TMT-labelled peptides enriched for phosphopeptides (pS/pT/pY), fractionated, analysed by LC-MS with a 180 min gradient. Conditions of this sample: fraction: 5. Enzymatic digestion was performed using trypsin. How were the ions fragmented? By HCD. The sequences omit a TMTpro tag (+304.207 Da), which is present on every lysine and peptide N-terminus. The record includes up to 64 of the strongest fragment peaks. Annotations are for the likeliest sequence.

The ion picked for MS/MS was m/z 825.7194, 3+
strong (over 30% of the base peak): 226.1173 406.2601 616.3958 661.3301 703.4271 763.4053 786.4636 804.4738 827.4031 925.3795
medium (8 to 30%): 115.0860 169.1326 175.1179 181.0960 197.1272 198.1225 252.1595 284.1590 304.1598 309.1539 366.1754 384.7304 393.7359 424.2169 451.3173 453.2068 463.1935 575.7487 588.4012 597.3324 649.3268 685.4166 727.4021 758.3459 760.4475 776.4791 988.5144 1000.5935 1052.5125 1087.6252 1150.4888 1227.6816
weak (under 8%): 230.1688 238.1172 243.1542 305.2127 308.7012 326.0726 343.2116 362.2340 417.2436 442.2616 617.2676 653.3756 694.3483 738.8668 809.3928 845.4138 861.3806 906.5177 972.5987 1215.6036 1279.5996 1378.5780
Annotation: y1 +R at 175.1179; y2 +E at 304.1598; y3 +I at 417.2436; y5 +PM[+15.9949] at 661.3301; y7 +PS[+79.9663] at 925.3795; y7^2 at 463.1935; y9 +PQ at 1150.4888; y9^2 at 575.7487; b1 +T at 406.2601; b3 +PI at 616.3958; b4 +S at 703.4271; b5 +T at 804.4738; b7 +PV at 1000.5935; b8 +S at 1087.6252; y5-64 at 597.3324; y7-98 at 827.4031; y7-64 at 861.3806; y9-98 at 1052.5125; y10-98^2 at 617.2676; b4-18 at 685.4166; b5-18 at 786.4636; b10-98 at 1227.6816; a3 at 588.4012; a5 at 776.4791; a7 at 972.5987; internal-PV-28 at 169.1326; internal-PV at 197.1272; internal-PQ-28 at 198.1225; internal-PQ at 226.1173; internal-PVS at 284.1590; internal-SGT[+79.9663] at 326.0726; whole tag at 305.2127
Best hit: TPISTPVSGT[+79.9663]PQPS[+79.9663]PM[+15.9949]IER [98%]
Mods: phosphorylation on T10, phosphorylation on S14 and oxidation on M16
Calculated mass: 2474.1490 Da
Precursor mass error: -5.1 ppm
Explained intensity: 70%
Bond coverage: 12 of 18
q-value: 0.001
Measured neutral mass: 2474.136 Da
Order taken from the database: P2-I3, P6-V7, G9-T10, P11-Q12, P13-S14, P15-M16